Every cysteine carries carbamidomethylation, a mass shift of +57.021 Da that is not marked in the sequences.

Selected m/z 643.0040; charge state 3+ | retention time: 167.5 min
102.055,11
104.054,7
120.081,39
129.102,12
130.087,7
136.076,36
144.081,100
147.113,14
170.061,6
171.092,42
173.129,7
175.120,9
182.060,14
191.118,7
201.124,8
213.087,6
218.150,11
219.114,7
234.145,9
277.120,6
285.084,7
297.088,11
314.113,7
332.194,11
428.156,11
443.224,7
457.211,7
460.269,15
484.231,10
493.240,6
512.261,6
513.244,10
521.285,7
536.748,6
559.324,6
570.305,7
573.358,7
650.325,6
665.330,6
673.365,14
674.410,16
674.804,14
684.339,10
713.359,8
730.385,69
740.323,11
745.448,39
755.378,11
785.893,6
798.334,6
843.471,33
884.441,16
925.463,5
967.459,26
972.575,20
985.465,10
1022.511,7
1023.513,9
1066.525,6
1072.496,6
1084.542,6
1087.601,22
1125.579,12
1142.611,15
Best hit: LPDMLNAETVLGNVQNAK
Confidence: confident
Modifications: none
Mass error: +1.1 ppm
Cleavages seen: 11 of 17
Species: Gallus gallus
Neutral mass: 1925.990 Da
Matched peaks: y1 (147.11), y2 (218.15), y3 (332.19), y5 (559.32), y6 (673.37), y7 (730.39), y8 (843.47), b4 (457.21), b6 (684.34), b7 (755.38), b9 (985.47), b10 (1084.54), y1-H2O (129.10), y1-NH3 (130.09), y2-NH3 (201.12), y4-NH3 (443.22), y7-NH3 (713.36), b9-H2O (967.46), b10-H2O (1066.53), immonium E (102.06), immonium M (104.05)

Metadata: Sample conditions: organism: Gallus gallus; fraction: high-pH fraction 7. The peptides result from digestion with trypsin. The spectra come from Q Exactive, and fragmentation was by HCD.